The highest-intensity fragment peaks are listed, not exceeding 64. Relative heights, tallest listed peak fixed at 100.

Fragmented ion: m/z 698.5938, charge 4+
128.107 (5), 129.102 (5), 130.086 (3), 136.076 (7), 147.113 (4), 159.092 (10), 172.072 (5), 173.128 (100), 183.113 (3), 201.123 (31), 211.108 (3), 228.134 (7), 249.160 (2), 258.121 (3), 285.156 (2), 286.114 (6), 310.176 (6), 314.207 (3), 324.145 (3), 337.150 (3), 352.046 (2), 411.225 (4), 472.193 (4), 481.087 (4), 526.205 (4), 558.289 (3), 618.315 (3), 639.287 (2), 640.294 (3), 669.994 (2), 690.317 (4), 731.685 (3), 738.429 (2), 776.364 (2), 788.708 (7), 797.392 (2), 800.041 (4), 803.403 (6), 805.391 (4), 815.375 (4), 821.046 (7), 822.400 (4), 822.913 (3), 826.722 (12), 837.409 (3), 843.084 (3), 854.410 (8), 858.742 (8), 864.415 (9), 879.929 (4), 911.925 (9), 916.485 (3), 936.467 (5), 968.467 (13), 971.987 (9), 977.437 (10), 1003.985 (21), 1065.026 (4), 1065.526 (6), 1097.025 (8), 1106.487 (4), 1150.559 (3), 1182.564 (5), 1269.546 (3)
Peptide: SIINGNWAIDRPGKYEGGGTM[Oxidation]FTYK
Est. probability: 0.99
Modifications: oxidation on M21 | Calculated monoisotopic mass: 2790.3436 Da | Precursor error: +0.9 ppm | Explained intensity: 80% | Cleavages seen: 17 of 24 | Protein: Thrombospondin type-1 domain-containing protein 4 (THSD4, Q6ZMP0) | Taxon: Homo sapiens | Observed mass: 2790.346 Da | Residues the ladder does not order: S1-I2, G5-N6, P12-K14, G18-M21
Peaks accounted for: 129.102 is y1-H2O, 130.086 is y1-NH3, 136.076 is imm Y, 147.113 is y1, 159.092 is imm W, 172.072 is NG internal, 173.128 is a2, 183.113 is b2-H2O, 201.123 is b2, 228.134 is IN internal, 258.121 is WA internal, 285.156 is ING internal, 286.114 is NGN internal, 310.176 is y2, 314.207 is b3, 411.225 is y3, 472.193 is NGNW internal, 558.289 is y4, 690.317 is y12-H2O 2+, 731.685 is y19 3+, 776.364 is y14 2+, 788.708 is y21 3+, 826.722 is y22 3+, 854.410 is y15 2+, 864.415 is y23 3+, 879.929 is y16-CH4SO 2+, 911.925 is y16 2+, 936.467 is b17 2+, 968.467 is y17 2+, 971.987 is y18-CH4SO 2+, 977.437 is y9, 1003.985 is y18 2+, 1065.026 is y19-CH4SO 2+, 1065.526 is y19-CH4SO 2+ isotope, 1097.025 is y19 2+, 1106.487 is y10, 1150.559 is y21-CH4SO 2+, 1182.564 is y21 2+, 1269.546 is y11

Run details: Sample from Homo sapiens. Enzymatic digestion was performed using trypsin. Spectra were acquired by HCD fragmentation.